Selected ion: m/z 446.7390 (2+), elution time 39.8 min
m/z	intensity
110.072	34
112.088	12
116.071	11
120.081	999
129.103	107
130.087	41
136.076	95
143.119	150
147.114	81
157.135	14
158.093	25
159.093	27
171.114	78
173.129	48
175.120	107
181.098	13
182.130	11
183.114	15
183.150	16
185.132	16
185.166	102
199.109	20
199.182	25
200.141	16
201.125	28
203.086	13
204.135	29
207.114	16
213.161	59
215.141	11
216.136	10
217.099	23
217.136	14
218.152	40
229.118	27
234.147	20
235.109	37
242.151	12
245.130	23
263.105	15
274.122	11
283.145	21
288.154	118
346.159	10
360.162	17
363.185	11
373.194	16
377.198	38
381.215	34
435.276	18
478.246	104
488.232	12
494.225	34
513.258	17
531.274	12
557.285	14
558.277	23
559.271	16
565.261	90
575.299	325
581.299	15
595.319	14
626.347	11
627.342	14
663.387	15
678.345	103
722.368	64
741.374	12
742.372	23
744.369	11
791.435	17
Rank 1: GLFPTMAR
How sure: probable, 95%
Chemical formula: C40H65N11O10S
Mass error: -0.2 ppm
Intensity explained: 58%
Backbone bonds with an ion: 5 of 7
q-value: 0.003
Observed mass: 891.463 Da
Order not fixed by the main ion series: G1-L2, M6-A7
Annotated peaks: imm(R-NH3) 112.09 | imm(F) 120.08 | a2 143.12 | y1-NH3 158.09 | b2 171.11 | y1 175.12 | int. PT-H2O 181.10 | int. PT 199.11 | int. MA 203.09 | int. FP-CO 217.14 | int. FP 245.13 | y5++ 288.15 | y3 377.20 | y4 478.25 | y5-H2O 557.29 | y5-NH3 558.28 | y5 575.30 | y6 722.37

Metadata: Digested with trypsin. Fragmentation used: HCD.